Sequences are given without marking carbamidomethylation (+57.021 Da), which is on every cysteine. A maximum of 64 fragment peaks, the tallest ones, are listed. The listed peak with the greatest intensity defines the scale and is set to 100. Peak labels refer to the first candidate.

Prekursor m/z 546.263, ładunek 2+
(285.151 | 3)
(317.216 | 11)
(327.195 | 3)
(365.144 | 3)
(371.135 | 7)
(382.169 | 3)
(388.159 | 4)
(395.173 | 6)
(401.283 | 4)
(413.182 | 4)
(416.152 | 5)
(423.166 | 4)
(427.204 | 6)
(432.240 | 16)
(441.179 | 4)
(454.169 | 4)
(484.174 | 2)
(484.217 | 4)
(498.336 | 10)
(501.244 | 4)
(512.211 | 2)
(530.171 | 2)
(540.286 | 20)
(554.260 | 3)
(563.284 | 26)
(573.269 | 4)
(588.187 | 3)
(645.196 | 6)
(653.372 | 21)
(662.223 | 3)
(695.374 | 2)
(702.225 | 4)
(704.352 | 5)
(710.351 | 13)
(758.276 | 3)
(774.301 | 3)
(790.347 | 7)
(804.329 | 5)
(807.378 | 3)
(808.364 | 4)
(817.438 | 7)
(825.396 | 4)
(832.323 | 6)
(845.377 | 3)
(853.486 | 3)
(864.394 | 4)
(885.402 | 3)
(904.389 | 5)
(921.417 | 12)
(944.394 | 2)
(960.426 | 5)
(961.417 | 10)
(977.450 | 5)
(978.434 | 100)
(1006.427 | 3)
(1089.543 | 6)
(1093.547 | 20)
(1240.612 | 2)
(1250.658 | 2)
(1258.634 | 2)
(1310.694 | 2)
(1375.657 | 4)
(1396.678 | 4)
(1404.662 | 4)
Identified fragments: b3 = 285.151, y3 = 317.216, b4-NH3 = 365.144, b4 = 382.169, internal-GNN(-nh3)F = 416.152, y4 = 432.240, b5-NH3 = 512.211, y5 = 563.284, y6 = 710.351, b7-NH3 = 758.276, y7-NH3 = 790.347, a8 = 804.329, y7 = 807.378, b8 = 832.323, y8-NH3 = 904.389, y8 = 921.417, y9-H2O = 960.426, y9-NH3 = 961.417, y9 = 978.434
Suggested sequence: IGNN(-nh3)FMDGLK
Match confidence: 85%
PTMs: ammonia loss on N4 | Chemical formula: C48H74N12O15S | Monoisotopic mass: 1090.5117 Da | Explained intensity: 51% | Bonds covered: 8 of 9 | Protein: Calponin-1 (Cnn1, Q08091) | Residues: 46-55

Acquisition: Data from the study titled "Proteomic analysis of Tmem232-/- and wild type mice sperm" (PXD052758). The sample analysed here came from Mus musculus. Conditions of this sample: material: sperm from caudal epididymis; time: 8 weeks old; multiplexed genotypes: Tmem232 knockout and wild type. The protease here was trypsin. For these measurements the instrument was timsTOF Pro. Note that fragments of known charge are reported as if singly charged.